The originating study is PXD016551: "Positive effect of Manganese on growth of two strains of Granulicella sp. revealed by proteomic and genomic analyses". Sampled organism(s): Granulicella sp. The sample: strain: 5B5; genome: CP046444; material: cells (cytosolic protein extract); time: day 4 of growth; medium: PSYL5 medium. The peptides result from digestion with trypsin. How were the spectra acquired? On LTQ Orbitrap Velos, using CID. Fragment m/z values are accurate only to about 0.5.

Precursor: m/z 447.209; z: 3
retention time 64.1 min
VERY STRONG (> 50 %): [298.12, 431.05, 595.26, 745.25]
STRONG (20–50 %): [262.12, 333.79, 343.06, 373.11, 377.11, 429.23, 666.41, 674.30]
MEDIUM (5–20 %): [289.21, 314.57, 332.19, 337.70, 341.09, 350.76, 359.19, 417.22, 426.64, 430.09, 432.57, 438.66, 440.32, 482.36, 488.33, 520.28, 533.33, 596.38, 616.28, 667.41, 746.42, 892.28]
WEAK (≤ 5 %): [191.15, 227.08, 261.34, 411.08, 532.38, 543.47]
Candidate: IGDMAWAFADSR
P(correct): 0.99
Close rivals: none
Elemental formula: C59H86N16O18S
Matched intensity: 66%
Cleavages seen: 7 of 11
Source protein: Pyruvate dehydrogenase E1 component (GRAN_2871, A0A4V1L5J8)
Position in protein: 627-638
Labelled peaks: 262.12 y2; 377.11 y3; 595.26 y5; 298.12 y5²⁺; 666.41 y6; 333.79 y6²⁺; 426.64 y7²⁺; 417.22 b4; 488.33 b5; 674.30 b6; 337.70 b6²⁺; 745.25 b7; 373.11 b7²⁺; 892.28 b8; 482.36 b9²⁺; 359.19 y3-H2O; 596.38 y5+i; 667.41 y6+i; 746.42 b7+i